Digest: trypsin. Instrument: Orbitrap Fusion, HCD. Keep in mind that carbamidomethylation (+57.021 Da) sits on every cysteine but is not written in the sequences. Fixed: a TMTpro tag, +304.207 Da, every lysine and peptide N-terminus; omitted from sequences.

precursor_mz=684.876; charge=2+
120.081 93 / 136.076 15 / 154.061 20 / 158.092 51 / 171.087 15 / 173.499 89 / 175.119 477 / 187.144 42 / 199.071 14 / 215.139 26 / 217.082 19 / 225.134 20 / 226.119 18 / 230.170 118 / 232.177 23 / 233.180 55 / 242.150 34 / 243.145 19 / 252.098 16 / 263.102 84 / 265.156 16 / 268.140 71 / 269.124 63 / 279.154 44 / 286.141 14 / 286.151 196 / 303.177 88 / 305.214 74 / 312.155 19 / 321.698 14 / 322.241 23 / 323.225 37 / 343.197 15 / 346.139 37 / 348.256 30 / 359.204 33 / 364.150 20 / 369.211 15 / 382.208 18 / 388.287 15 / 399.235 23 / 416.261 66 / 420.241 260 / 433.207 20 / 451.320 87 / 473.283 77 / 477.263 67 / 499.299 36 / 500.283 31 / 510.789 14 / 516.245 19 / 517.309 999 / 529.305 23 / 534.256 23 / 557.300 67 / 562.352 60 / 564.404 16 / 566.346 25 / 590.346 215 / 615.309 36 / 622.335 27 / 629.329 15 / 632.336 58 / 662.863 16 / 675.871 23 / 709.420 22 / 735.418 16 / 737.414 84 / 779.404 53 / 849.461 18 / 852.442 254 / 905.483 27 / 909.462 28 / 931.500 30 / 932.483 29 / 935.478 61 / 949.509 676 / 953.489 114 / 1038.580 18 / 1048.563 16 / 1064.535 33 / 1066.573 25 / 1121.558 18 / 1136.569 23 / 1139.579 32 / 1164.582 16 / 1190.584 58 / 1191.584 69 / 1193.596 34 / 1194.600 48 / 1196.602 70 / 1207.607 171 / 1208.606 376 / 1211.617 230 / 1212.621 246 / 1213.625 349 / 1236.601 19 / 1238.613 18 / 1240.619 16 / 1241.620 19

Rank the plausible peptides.
DGLFDTIQR
Est. probability: 99%

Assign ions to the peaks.
- 120.08: imm F
- 158.09: y1-NH3+
- 175.12: y1+
- 187.14: int. TI-CO
- 199.07: int. DT-H2O
- 215.14: int. TI
- 217.08: int. DT
- 242.15: int. IQ
- 263.10: int. FD
- 286.15: y2-NH3+
- 303.18: y2+
- 305.21: cleaved tag
- 343.20: int. TIQ
- 346.14: int. FDT-H2O
- 364.15: int. FDT
- 399.24: y3-NH3+
- 416.26: y3+
- 420.24: b1+
- 433.21: int. GLFD
- 477.26: b2+
- 499.30: y4-H2O+
- 500.28: y4-NH3+
- 517.31: y4+
- 562.35: a3+
- 590.35: b3+
- 615.31: y5-NH3+
- 632.34: y5+
- 675.87: parent-H2O++
- 709.42: a4+
- 737.41: b4+
- 779.40: y6+
- 852.44: b5+
- 931.50: y8-H2O+
- 932.48: y8-NH3+
- 935.48: b6-H2O+
- 949.51: y8+
- 953.49: b6+
- 1038.58: a7+
- 1048.56: b7-H2O+
- 1066.57: b7+

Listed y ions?
y1, y2, y3, y4, y5, y6 and y8.